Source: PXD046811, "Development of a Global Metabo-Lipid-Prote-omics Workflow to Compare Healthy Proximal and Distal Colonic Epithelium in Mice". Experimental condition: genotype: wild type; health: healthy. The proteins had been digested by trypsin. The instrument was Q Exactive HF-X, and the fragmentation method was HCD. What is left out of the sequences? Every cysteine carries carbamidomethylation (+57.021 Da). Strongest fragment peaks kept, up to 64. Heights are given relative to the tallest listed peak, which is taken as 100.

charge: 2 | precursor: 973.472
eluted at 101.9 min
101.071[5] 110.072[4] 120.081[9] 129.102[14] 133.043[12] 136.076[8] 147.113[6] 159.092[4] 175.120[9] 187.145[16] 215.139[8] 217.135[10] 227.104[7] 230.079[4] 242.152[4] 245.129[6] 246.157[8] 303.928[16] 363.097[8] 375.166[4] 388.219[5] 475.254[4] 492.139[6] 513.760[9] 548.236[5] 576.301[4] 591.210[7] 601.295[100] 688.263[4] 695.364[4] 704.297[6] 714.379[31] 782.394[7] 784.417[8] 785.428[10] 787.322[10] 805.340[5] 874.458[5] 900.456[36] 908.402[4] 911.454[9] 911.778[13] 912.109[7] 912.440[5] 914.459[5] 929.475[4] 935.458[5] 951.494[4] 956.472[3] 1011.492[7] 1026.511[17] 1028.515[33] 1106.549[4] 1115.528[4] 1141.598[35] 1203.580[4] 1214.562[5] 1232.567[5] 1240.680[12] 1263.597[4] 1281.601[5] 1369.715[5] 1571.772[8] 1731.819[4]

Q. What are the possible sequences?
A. TICSDEVLQWLPEEAR
Confidence in the match: confident, 99%
Not ruled out: none close

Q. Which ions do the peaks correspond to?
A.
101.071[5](immonium Q) 110.072[4](unassigned) 120.081[9](unassigned) 129.102[14](unassigned) 133.043[12](immonium C(cam)) 136.076[8](unassigned) 147.113[6](unassigned) 159.092[4](immonium W) 175.120[9](y1+) 187.145[16](a2+) 215.139[8](b2+) 217.135[10](unassigned) 227.104[7](internal PE) 230.079[4](unassigned) 242.152[4](internal LQ) 245.129[6](unassigned) 246.157[8](y2+) 303.928[16](unassigned) 363.097[8](internal CSD) 375.166[4](b3+) 388.219[5](unassigned) 475.254[4](unassigned) 492.139[6](internal CSDE) 513.760[9](unassigned) 548.236[5](unassigned) 576.301[4](unassigned) 591.210[7](unassigned) 601.295[100](y5+) 688.263[4](b6-H2O+) 695.364[4](unassigned) 704.297[6](unassigned) 714.379[31](y6+) 782.394[7](unassigned) 784.417[8](unassigned) 785.428[10](unassigned) 787.322[10](b7-H2O+) 805.340[5](b7+) 874.458[5](unassigned) 900.456[36](y7+) 908.402[4](unassigned) 911.454[9](unassigned) 911.778[13](unassigned) 912.109[7](unassigned) 912.440[5](unassigned) 914.459[5](unassigned) 929.475[4](unassigned) 935.458[5](unassigned) 951.494[4](unassigned) 956.472[3](unassigned) 1011.492[7](y8-NH3+) 1026.511[17](unassigned) 1028.515[33](y8+) 1106.549[4](unassigned) 1115.528[4](unassigned) 1141.598[35](y9+) 1203.580[4](unassigned) 1214.562[5](b10-H2O+) 1232.567[5](b10+) 1240.680[12](y10+) 1263.597[4](unassigned) 1281.601[5](unassigned) 1369.715[5](y11+) 1571.772[8](unassigned) 1731.819[4](y14+)

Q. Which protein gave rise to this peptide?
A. LLGL scribble cell polarity complex component 2 (Llgl2, Q3TJ91), residues 168 to 183.

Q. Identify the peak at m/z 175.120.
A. What appears at m/z 175.120 is y1+, namely the last residue (R), charge 1+.